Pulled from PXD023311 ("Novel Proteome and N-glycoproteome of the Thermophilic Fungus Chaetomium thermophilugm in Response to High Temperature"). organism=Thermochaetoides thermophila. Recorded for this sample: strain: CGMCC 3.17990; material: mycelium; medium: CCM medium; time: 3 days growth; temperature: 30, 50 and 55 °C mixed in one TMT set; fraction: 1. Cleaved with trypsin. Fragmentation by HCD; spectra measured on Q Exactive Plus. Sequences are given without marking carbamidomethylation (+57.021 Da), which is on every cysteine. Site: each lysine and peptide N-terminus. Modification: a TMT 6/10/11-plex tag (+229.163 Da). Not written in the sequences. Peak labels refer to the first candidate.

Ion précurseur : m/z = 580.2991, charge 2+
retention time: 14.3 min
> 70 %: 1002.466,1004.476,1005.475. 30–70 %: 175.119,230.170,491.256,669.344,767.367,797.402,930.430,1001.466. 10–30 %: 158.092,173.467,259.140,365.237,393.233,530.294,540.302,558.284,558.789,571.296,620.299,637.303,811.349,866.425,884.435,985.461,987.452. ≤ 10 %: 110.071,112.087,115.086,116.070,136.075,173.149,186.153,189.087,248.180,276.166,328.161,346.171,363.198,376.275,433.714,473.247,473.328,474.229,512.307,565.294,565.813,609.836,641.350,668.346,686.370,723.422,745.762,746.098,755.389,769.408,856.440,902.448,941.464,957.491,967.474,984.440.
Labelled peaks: 175.119 (y1+); 276.166 (y2+); 363.198 (y3+); 491.256 (y4+); 620.299 (y5+); 767.367 (y6+); 393.233 (b1+); 540.302 (b2+); 669.344 (b3+); 797.402 (b4+); 884.435 (b5+); 158.092 (y1-NH3+); 259.140 (y2-NH3+); 346.171 (y3-NH3+); 473.247 (y4-H2O+); 474.229 (y4-NH3+); 866.425 (b5-H2O+); 967.474 (b6-H2O+); 365.237 (a1+); 512.307 (a2+); 641.350 (a3+); 769.408 (a4+); 856.440 (a5+); 571.296 (parent-H2O++); 112.087 (imm R-NH3); 136.075 (imm Y); 230.170 (intact tag)
Proposed sequence: YFEQSTR
Probability: 0.99
Modifications: only the fixed ones
Precursor mass error: -3.1 ppm
Share of listed intensity explained: 47%
Backbone bonds with an ion: 6 of 6
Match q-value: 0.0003
Neutral mass: 1158.584 Da
Residues whose order the peaks leave open: none